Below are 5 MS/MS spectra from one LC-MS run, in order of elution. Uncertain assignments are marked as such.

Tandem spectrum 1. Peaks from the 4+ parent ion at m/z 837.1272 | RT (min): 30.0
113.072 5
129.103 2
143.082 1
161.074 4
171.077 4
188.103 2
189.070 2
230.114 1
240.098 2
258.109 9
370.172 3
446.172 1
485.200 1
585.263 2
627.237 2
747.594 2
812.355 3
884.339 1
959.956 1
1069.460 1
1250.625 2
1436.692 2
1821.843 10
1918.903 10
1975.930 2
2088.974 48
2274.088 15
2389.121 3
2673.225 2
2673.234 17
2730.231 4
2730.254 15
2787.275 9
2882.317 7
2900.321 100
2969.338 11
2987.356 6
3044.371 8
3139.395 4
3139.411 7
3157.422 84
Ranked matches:
1. GMP[+15.9949]GSP[+15.9949]GGP[+15.9949]GNDGKP[+15.9949]GPP[+15.9949]GSQGESGRP[+15.9949]GP[+15.9949]PGPSGPR [very weak, 35%]
Identified fragments: 143.082: int. P[+15.9949]G-CO; 161.074: a2; 171.077: int. P[+15.9949]G; 189.070: b2; 240.098: int. P[+15.9949]GS-H2O; 258.109: int. P[+15.9949]GS; 446.172: b5; 485.200: int. P[+15.9949]GSP[+15.9949]GG; 585.263: int. P[+15.9949]GNDGK; 959.956: y20++; 1250.625: y13; 1436.692: y15; 1821.843: y19; 1918.903: y20; 1975.930: y21; 2088.974: y22; 2274.088: y24; 2389.121: y25; 2673.225: y28; 2730.254: y29; 2787.275: y30; 2882.317: y31-H2O; 2900.321: y31; 2969.338: y32-H2O; 2987.356: y32; 3044.371: y33; 3139.411: y34-H2O; 3157.422: y34

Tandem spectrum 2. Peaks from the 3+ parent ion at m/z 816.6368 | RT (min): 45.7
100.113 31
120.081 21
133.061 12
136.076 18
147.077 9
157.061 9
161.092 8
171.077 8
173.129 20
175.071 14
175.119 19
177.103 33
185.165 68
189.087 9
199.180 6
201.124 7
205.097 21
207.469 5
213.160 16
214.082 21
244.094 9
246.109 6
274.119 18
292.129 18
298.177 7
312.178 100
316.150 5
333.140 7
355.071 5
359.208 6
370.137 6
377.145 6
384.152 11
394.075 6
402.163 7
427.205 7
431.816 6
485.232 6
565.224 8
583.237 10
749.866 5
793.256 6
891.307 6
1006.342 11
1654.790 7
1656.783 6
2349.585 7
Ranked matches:
1. GFSLDQSGASC[+45.9877]EDVDEC[+45.9877]EGN[+0.9840]HR [strong, 90%]
Calculated monoisotopic mass: 2446.8770 Da | Error: +4.7 ppm | Taxon: Mus musculus | Order not shown by the fragments: G1-F2, L4-A9, S10-V14, E16-G19
Identified fragments: 120.081: Imm-F; 175.119: y1; 177.103: a2; 205.097: b2; 274.119: b3-H2O; 292.129: b3; 312.178: y2; 316.150: int. SLD; 394.075: int. C[+45.9877]ED; 427.205: y3; 793.256: y13++; 891.307: y7; 1006.342: y8

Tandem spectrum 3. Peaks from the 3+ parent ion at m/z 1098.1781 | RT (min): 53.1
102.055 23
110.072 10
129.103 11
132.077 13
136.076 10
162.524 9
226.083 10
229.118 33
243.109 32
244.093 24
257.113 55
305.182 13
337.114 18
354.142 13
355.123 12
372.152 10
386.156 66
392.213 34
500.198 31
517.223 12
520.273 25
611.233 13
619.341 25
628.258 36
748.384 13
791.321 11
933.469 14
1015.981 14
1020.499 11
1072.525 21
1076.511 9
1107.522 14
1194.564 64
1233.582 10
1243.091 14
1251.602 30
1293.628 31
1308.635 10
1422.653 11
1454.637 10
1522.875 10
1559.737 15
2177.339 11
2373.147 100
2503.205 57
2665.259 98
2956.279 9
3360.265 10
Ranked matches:
1. [+27.9949]-DIENQYETQITQIEHEVSSSGQEVQSSAK [strong, 85%]
Calculated monoisotopic mass: 3291.5015 Da | Error: +3.3 ppm | Taxon: Homo sapiens | Order not shown by the fragments: D1-I2, T8-Q9, T11-E14, H15-E16, G21-Q22, S27-K29
Identified fragments: 102.055: Imm-E; 110.072: Imm-H; 129.103: y1-H2O; 136.076: Imm-Y; 226.083: int. EN-H2O; 229.118: a2; 243.109: int. NQ; 244.093: int. EN; 257.113: b2; 305.182: y3; 354.142: int. ENQ-H2O; 372.152: int. ENQ; 386.156: b3; 392.213: y4; 500.198: b4; 520.273: y5; 611.233: b5-NH3; 619.341: y6; 628.258: b5; 748.384: y7; 791.321: b6; 933.469: y9; 1015.981: y19++; 1020.499: y10; 1072.525: y20++; 1107.522: y11; 1194.564: y12; 1243.091: y23-NH3++; 1251.602: y23++; 1293.628: y13; 1559.737: y15; 2373.147: y22; 2665.259: y24

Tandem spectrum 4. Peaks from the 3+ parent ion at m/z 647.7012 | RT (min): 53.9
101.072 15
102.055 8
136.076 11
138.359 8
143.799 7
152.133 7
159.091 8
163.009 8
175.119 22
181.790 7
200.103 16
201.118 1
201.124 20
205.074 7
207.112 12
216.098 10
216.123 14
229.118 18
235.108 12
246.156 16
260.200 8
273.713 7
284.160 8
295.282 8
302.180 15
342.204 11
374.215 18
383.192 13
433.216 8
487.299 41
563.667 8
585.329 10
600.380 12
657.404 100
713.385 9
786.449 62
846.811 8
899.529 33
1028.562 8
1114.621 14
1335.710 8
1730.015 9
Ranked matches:
1. LN[+0.9840]LTAAQLSQLEGLLQAR as its M+1 isotope [strong, 90%]
Calculated monoisotopic mass: 1939.0738 Da | Taxon: Mus musculus | Order not shown by the fragments: L1-N2, T4-A6, S9-Q10
Identified fragments: 101.072: Imm-Q; 102.055: Imm-E; 175.119: y1; 200.103: int. AQ; 201.124: a2; 216.098: int. SQ; 229.118: b2; 246.156: y2; 342.204: b3; 374.215: y3; 487.299: y4; 585.329: b6; 600.380: y5; 657.404: y6; 713.385: b7; 786.449: y7; 899.529: y8; 1114.621: y10

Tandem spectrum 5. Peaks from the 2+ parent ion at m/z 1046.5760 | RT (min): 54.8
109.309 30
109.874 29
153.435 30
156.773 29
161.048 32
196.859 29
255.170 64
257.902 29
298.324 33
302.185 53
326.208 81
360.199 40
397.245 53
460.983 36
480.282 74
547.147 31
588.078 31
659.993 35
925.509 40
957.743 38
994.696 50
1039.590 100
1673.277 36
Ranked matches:
1. [+27.9949]-IIAATIENAQPILQIDNAR [weak, 40%]
Identified fragments: 255.170: b2; 326.208: b3; 360.199: y3; 397.245: b4; 480.282: b5-H2O; 1039.590: y9

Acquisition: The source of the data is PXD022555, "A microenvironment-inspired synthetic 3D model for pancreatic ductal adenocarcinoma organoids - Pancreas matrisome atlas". The analysed material came from Mus musculus. Conditions of this sample: strain: C57BL/6; material: pancreas; health: normal; extract: extracellular matrix proteins. The digestion used trypsin. The measurements were made on Q Exactive HF-X.